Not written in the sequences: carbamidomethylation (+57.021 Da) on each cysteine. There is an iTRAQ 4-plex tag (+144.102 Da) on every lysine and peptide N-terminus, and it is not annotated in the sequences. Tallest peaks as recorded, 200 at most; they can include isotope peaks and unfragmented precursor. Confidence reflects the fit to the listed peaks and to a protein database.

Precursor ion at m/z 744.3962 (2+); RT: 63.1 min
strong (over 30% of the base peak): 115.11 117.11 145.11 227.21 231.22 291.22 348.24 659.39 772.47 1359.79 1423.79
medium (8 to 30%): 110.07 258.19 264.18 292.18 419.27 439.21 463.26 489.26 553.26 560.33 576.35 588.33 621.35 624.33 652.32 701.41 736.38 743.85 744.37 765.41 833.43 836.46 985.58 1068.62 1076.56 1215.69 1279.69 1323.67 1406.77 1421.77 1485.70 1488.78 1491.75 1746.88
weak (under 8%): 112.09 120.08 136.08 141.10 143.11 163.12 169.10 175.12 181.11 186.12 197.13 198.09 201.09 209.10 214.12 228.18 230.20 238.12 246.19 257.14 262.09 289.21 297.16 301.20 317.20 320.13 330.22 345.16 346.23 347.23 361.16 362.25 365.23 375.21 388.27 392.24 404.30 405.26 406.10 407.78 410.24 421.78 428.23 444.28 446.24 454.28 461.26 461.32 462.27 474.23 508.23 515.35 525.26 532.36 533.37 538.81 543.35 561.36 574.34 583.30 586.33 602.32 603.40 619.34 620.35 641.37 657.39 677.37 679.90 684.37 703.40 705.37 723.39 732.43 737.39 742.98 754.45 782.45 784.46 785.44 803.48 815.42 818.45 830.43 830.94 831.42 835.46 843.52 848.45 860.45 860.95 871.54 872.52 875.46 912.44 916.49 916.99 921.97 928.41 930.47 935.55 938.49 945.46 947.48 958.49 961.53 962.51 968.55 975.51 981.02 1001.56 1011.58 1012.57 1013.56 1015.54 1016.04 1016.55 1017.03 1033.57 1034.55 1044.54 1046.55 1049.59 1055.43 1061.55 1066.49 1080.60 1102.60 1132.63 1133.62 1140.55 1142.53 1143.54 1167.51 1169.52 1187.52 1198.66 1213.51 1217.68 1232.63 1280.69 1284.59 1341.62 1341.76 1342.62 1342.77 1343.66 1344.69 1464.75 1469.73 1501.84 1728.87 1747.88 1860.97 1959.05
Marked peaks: reporter ion 115.11, reporter ion 117.11, imm F 120.08, cleaved tag 145.11, a1 264.18, y1 291.22, b1 292.18, y2-H2O 330.22, y2 348.24, internal-M[+15.9949]NV 361.16, b2-CH4SO 375.21, b2 439.21, y3-NH3 446.24, y3 463.26, internal-M[+15.9949]NVL 474.23, b3-CH4SO 489.26, a3 525.26, b3 553.26, y4 576.35, b4-CH4SO 588.33, a4 624.33, b4 652.32, y5-CH4SO 659.39, b5-CH4SO 701.41, y5-H2O 705.37, y5 723.39, b5 765.41, y6-CH4SO 772.47, y6 836.46, b6-CH4SO 848.45, y7-CH4SO 871.54, b6 912.44, y7 935.55, b7-CH4SO 961.53, y8-CH4SO 985.58, y8 1049.59, b8-CH4SO 1076.56, b8 1140.55
Peptide candidates:
#1 FM[+15.9949]NVLM[+15.9949]IDGK [very high]
Precursor error: +0.7 ppm; Matched intensity: 42%; Cleavages seen: 9 of 9; Organism: Neisseria gonorrhoeae; Stretches of unproven order: none

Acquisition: The sample analysed here came from Neisseria gonorrhoeae. The sample: material: cells; medium: GC agar; time: 20 h growth; extract: whole-cell lysate, tryptic peptides; itraq channels: reference strain ATCC 49226 (114) and three cephalosporin-resistant clinical isolates (115, 116, 117). Peptides were produced with trypsin as the protease. The measurements were made on Q Exactive.